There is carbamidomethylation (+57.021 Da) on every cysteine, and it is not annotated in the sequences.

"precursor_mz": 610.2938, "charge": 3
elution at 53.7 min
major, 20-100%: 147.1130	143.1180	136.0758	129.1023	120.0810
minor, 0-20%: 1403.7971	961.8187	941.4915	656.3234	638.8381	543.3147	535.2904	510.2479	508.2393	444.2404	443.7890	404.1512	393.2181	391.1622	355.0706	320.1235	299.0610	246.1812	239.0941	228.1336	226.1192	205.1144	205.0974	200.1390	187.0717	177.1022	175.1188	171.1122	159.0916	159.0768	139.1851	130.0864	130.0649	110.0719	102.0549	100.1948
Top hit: GIGFDAAKM(ox)EWVDM(ox)VK, 90%
Modifications: oxidation on M9 and oxidation on M14; Molecular formula: C81H125N19O25S2; Precursor mass error: +3.3 ppm; Explained intensity: 73%; Bonds covered: 6 of 15; Observed mass: 1827.860 Da; Residues the ladder does not order: G1-I2, F4-V12
Explained peaks:
- immonium E, 102.0549
- immonium F, 120.0810
- y1-H2O, 129.1023
- y1-NH3, 130.0864
- a2, 143.1180
- y1, 147.1130
- internal DA-CO, 159.0768
- immonium W, 159.0916
- b2, 171.1122
- internal GF-CO, 177.1022
- internal DA, 187.0717
- a3, 200.1390
- internal GF, 205.0974
- b3, 228.1336
- y2, 246.1812
- internal GFD, 320.1235
- internal GFDA, 391.1622
- y3, 393.2181
- y4, 508.2393
- y5-CH4SO, 543.3147

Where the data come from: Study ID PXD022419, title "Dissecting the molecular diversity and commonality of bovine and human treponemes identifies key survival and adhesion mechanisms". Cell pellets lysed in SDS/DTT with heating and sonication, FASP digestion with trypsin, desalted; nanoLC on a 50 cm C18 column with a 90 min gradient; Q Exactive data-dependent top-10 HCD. Experimental condition: material: cell pellet. Protease: trypsin. Which instrument? Q Exactive.